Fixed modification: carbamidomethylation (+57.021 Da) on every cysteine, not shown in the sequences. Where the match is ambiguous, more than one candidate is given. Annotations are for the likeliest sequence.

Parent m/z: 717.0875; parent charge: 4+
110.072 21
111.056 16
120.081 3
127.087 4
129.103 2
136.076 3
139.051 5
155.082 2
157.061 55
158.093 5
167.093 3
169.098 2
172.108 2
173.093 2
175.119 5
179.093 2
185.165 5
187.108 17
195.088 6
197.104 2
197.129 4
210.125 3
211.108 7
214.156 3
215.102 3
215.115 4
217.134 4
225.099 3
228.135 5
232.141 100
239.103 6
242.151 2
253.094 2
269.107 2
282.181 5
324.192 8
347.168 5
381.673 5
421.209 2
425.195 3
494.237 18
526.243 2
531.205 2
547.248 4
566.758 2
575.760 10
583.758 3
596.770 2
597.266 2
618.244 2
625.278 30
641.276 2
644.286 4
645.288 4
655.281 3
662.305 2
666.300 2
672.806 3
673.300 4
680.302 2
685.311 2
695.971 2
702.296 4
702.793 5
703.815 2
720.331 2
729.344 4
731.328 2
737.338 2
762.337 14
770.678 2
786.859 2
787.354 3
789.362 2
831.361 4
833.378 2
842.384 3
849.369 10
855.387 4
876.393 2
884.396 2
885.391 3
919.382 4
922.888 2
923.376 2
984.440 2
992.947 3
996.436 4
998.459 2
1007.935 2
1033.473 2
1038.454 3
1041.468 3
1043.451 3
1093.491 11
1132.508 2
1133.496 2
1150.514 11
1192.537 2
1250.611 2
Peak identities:
mz,ion
110.072,immonium H
120.081,immonium F
127.087,internal GP-28
155.082,internal GP
158.093,y(1)-17
167.093,internal GH-28
175.119,y(1)
195.088,internal GH
197.104,internal SH-28
214.156,internal QI-28
215.115,y(2)-17
225.099,internal SH
228.135,internal VQ
232.141,y(2)
242.151,internal QI
253.094,internal HD
269.107,internal HM
347.168,y(3)
381.673,y(6)^2
494.237,y(4)
531.205,internal HMFD
547.248,y(9)^2
566.758,y(10)-18^2
575.760,y(10)^2
625.278,y(5)
644.286,y(11)^2
672.806,y(12)^2
720.331,y(13)-18^2
729.344,y(13)^2
762.337,y(6)
786.859,y(14)^2
787.354,y(14)^2 iso1
831.361,y(7)-18
849.369,y(7)
855.387,y(15)^2
996.436,y(8)
1093.491,y(9)
1132.508,y(10)-18
1133.496,y(10)-17
1150.514,y(10)
Likeliest peptide: (ac)-VLCVQIAGLCHDLGHGPFSHMFDGR
Chance of being right: 0.90
Modified residues: acetylation on the N-terminus
Calculated monoisotopic mass: 2864.3309 Da
Taxon: Homo sapiens
Residues whose order the peaks leave open: V1-C10

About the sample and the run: The biological material was derived from Homo sapiens. MS2 fragmentation method: HCD.